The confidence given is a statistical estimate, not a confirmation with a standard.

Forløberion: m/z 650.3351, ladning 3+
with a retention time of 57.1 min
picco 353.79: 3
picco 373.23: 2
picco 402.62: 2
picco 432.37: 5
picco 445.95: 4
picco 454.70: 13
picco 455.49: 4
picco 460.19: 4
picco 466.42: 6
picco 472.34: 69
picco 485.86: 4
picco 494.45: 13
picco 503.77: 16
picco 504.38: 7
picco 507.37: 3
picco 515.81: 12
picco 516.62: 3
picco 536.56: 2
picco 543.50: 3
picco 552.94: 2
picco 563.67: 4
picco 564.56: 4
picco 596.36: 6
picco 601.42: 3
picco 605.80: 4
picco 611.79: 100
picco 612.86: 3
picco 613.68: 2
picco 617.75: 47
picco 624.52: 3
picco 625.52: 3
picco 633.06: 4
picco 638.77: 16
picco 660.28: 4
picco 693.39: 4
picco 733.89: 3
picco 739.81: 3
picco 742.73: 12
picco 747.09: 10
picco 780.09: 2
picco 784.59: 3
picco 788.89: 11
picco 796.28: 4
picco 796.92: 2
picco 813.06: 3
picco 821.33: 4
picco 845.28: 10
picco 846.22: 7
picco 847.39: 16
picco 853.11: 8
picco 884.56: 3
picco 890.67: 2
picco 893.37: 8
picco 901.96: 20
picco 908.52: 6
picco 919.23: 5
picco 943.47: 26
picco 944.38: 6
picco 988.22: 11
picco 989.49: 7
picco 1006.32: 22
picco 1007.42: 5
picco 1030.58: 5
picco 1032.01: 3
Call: VRPLS[Phospho]DGNSPWSSLLIK
Estimated confidence: very strong, 99%
Alternatives: n/a
Molecular formula: C84H138N23O28P
Theoretical neutral mass: 1947.9819 Da
Intensity explained: 54%
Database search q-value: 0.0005
Protein: Mitogen-activated protein kinase kinase kinase 21 (Map3k21, Q8VDG6)
Position in protein: 594-610
Taxon: Mus musculus
Observed mass: 1947.983 Da
Order taken from the database: V1-R2, P3-L4, S5-D6, G7-N8, P10-W11, S12-L14
Peak assignments:
- y3 +LIK, 373.23
- y6 +SSL, 660.28
- y8 +PW, 943.47
- y8++, 472.34
- y9 +S, 1030.58
- y9++, 515.81
- y11++ +GN, 601.42
- y13++ +S[Phospho]D, 742.73
- y15++ +PL, 847.39
- b8, 919.23
- b9 +S, 1006.32
- b9++, 503.77
- b14++, 788.89
- b15++ +L, 845.28
- b16++ +I, 901.96
- b8-H3PO4, 821.33
- b9-H3PO4++, 454.70
- b11-H3PO4++, 596.36
- b14-H3PO4++, 739.81
- b15-H3PO4++, 796.28
- b16-H3PO4++, 853.11
- p-H3PO4+++, 617.75
- y8 M+1, 944.38
- b9 M+1, 1007.42

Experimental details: The specimen is from Mus musculus. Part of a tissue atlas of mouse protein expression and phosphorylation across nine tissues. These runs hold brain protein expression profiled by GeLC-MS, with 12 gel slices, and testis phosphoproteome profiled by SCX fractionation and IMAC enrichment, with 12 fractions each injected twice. The sample: run type: fraction series; material: testis; extract: phosphopeptides, SCX-IMAC enrichment; fraction: 8. Digestion was done with trypsin. The instrument in this experiment was LTQ Orbitrap; ions were fragmented by CID. Expect fragment mass errors of up to 0.5 m/z.